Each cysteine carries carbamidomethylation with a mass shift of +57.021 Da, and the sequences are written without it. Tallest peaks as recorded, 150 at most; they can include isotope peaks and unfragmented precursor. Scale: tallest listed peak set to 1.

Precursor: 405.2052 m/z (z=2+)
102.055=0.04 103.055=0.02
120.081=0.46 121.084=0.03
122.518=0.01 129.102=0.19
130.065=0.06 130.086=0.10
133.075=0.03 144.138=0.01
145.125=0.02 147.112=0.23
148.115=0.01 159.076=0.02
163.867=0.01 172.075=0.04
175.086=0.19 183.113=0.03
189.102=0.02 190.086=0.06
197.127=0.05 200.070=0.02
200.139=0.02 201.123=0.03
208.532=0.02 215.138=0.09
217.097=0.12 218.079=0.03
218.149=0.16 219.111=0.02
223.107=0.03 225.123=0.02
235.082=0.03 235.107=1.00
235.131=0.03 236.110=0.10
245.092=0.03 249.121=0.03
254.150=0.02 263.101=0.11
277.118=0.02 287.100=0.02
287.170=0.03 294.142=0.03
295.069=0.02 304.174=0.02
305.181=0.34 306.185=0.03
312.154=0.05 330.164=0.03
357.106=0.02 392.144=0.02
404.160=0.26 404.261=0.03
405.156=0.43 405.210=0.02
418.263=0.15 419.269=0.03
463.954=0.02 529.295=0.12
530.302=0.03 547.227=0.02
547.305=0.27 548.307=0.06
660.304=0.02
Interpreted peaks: 235.11 -> a2 | 120.08 -> immonium F | 305.18 -> y3 | 547.31 -> y5 | 147.11 -> y1 | 129.10 -> y1-H2O | 218.15 -> y2 | 418.26 -> y4 | 529.30 -> y5-H2O | 263.10 -> b2 | 236.11 -> a2 M+1 | 130.09 -> y1-NH3 | 548.31 -> y5 M+1 | 312.15 -> int EIS-H2O | 102.06 -> immonium E | 245.09 -> b2-H2O | 249.12 -> int FE-CO | 306.19 -> y3 M+1 | 201.12 -> y2-NH3 | 330.16 -> int EIS | 419.27 -> y4 M+1 | 530.30 -> y5-H2O M+1 | 287.17 -> y3-H2O | 121.08 -> immonium F M+1 | 200.14 -> y2-H2O | 159.08 -> int SA | 392.14 -> b3 | 277.12 -> int FE | 148.12 -> y1 M+1
Rank 1: DFEISAK
Certainty: 98%
Mods: none; Formula: C36H56N8O13; Matched intensity: 67%; Cleavages seen: 5 of 6; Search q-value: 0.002

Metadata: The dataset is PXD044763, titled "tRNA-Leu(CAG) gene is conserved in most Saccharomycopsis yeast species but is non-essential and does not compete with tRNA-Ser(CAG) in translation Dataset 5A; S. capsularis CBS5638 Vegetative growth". Sample organism: Saccharomycopsis capsularis. The sample: strain: CBS5638; material: cells; time: 3 days (vegetative growth); medium: YPD agar. Protease: trypsin. Recorded with HCD fragmentation (instrument: Q Exactive).